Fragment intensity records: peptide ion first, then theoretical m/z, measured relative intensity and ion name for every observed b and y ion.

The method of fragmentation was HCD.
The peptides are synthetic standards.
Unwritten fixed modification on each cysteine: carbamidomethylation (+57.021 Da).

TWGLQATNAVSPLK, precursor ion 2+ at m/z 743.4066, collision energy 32
147.113 [1100][y1] 260.197 [500][y2]
288.134 [7699][b2] 345.156 [9301][b3]
357.250 [4899][y3] 444.282 [6899][y4]
458.240 [1000][b4] 514.790 [200][y10++]
543.350 [1500][y5] 586.298 [400][b5]
614.387 [1200][y6] 657.336 [300][b6]
692.883 [300][y13++] 728.430 [1899][y7]
829.478 [4399][y8] 900.515 [7299][y9]
943.463 [200][b9] 1028.573 [6000][y10]
1042.532 [100][b10] 1141.658 [1500][y11]
1198.679 [9999][y12]

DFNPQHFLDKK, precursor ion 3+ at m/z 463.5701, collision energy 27
147.113 [900][y1] 263.103 [2300][b2]
275.208 [2500][y2] 377.146 [500][b3]
390.235 [300][y3] 394.227 [300][y6++]
458.256 [400][y7++] 503.319 [300][y4]
506.782 [9999][y8++] 563.804 [7099][y9++]
637.338 [200][y10++] 650.387 [600][y5]
787.446 [1300][y6] 915.505 [200][y7]

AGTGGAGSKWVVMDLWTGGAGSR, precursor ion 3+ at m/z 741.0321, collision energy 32
129.066 [400][b2] 175.119 [1100][y1]
230.114 [600][b3] 319.172 [600][y3]
390.210 [400][y4] 437.214 [500][b10++]
447.231 [1500][y5] 486.749 [600][b11++]
504.252 [7201][y6] 536.283 [700][b12++]
605.300 [9999][y7] 659.316 [1600][b14++]
687.342 [600][b9] 791.379 [8197][y8]
859.422 [400][b17++] 873.421 [1400][b10]
904.464 [1899][y9] 916.443 [300][b19++]
972.490 [2500][b11] 996.491 [600][y20++]
1019.490 [2199][y10] 1071.558 [1000][b12]
1150.531 [1200][y11] 1249.599 [800][y12]
1317.626 [900][b14] 1430.710 [500][b15]

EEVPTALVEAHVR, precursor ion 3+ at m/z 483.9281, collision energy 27
175.119 [300][y1] 241.645 [300][y4++]
259.092 [2099][b2] 274.187 [200][y2]
306.167 [100][y5++] 355.701 [400][y6++]
358.161 [200][b3] 411.246 [500][y3]
412.243 [600][y7++] 447.761 [1100][y8++]
482.283 [1100][y4] 498.285 [1400][y9++]
546.812 [9999][y10++] 596.346 [1100][y11++]
611.326 [1999][y5] 627.298 [100][b6]
710.394 [1700][y6] 740.383 [100][b7]
823.478 [700][y7] 894.516 [1100][y8]
995.563 [500][y9]

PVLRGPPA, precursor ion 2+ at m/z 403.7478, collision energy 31
187.108 [900][y2] 197.128 [1600][b2]
233.660 [200][b4++] 262.171 [1500][b5++]
284.160 [1000][y3] 310.698 [1200][b6++]
341.182 [500][y4] 359.224 [300][b7++]
466.314 [400][b4] 497.283 [1200][y5]
523.335 [1999][b5] 610.367 [9999][y6]
620.388 [600][b6] 709.436 [8197][y7]

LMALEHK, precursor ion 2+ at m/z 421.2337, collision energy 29
147.113 [800][y1] 245.132 [2199][b2]
284.172 [3899][y2] 299.171 [300][y5++]
316.169 [500][b3] 364.692 [700][y6++]
413.214 [1400][y3] 526.298 [1700][y4]
597.336 [9999][y5] 728.376 [4299][y6]

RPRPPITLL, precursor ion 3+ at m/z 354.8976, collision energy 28
132.102 [3899][y1] 245.186 [200][y2]
254.161 [300][b2] 302.688 [200][b5++]
359.230 [1600][b6++] 409.753 [9999][b7++]
410.262 [4099][b3] 466.295 [3701][b8++]
818.500 [300][b7]

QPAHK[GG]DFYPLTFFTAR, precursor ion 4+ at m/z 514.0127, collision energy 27
175.119 [600][y1] 246.156 [800][y2]
247.640 [900][y4++] 321.174 [1100][y5++]
347.204 [5200][y3] 371.698 [400][y6++]
396.193 [100][b6++] 400.193 [300][b9+++]
494.272 [9999][y4] 551.259 [700][b8++]
599.786 [300][b9++] 641.341 [6000][y5]
656.328 [500][b10++] 689.346 [1400][y11++]
706.852 [600][b11++] 742.388 [4099][y6]
780.386 [200][b12++] 855.472 [200][y7]
1101.511 [200][b8]

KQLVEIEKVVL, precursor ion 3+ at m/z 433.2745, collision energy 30
132.102 [9999][y1] 231.170 [1341][y2]
257.161 [1464][b2] 330.239 [488][y3]
350.734 [976][y6++] 370.245 [7438][b3]
458.334 [2196][y4] 469.313 [7075][b4]
534.327 [3049][b9++] 583.861 [1341][b10++]
587.376 [5000][y5] 598.356 [7563][b5]
700.460 [1219][y6] 711.440 [1830][b6]
829.503 [488][y7] 840.483 [2805][b7]
968.578 [976][b8]

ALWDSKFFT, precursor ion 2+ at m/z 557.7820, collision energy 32
120.066 [6498][y1] 185.128 [7099][b2]
267.134 [1800][y2] 371.208 [900][b3]
414.202 [600][y3] 465.721 [1300][y7++]
486.235 [900][b4] 522.263 [300][y8++]
542.297 [2600][y4] 573.267 [700][b5]
629.329 [7099][y5] 701.362 [1100][b6]
744.356 [9999][y6] 848.430 [3100][b7]
930.436 [8700][y7] 995.499 [800][b8]

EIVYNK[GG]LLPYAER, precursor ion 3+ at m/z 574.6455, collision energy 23
243.134 [700][b2] 318.161 [4199][y5++]
342.202 [300][b3] 374.703 [600][y6++]
375.199 [300][y3] 487.769 [400][b7++]
538.262 [400][y4] 544.311 [500][b8++]
552.314 [200][y8++] 609.336 [300][y9++]
619.309 [300][b5] 635.315 [9999][y5]
690.867 [700][y10++] 740.401 [1200][y11++]
748.399 [1100][y6] 861.483 [600][y7]
974.531 [700][b7] 1087.615 [500][b8]

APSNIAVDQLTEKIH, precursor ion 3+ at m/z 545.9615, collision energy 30
156.077 [6176][y1] 169.097 [3258][b2]
199.132 [562][y3++] 256.129 [786][b3]
269.161 [2134][y2] 314.177 [1798][y5++]
370.172 [1235][b4] 370.719 [1235][y6++]
397.256 [1011][y3] 434.748 [1235][y7++]
483.256 [4829][b5] 492.261 [1573][y8++]
526.298 [3483][y4] 541.796 [2696][y9++]
554.293 [3370][b6] 577.314 [6741][y10++]
627.346 [9999][y5] 633.856 [2134][y11++]
690.878 [2023][y12++] 734.394 [7191][y13++]
740.430 [3708][y6] 768.389 [1573][b8]
782.920 [1685][y14++] 868.489 [1011][y7]
896.447 [1573][b9] 983.516 [2471][y8]
1082.584 [1798][y9] 1153.621 [1235][y10]

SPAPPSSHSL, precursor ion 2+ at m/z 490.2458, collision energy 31
110.071 [300][imm H] 185.092 [4699][b2]
219.134 [600][y2] 256.129 [2700][b3]
314.158 [700][y6++] 353.182 [500][b4]
362.685 [5400][y7++] 530.257 [500][y5]
627.310 [3999][y6] 724.362 [9999][y7]
795.400 [1800][y8]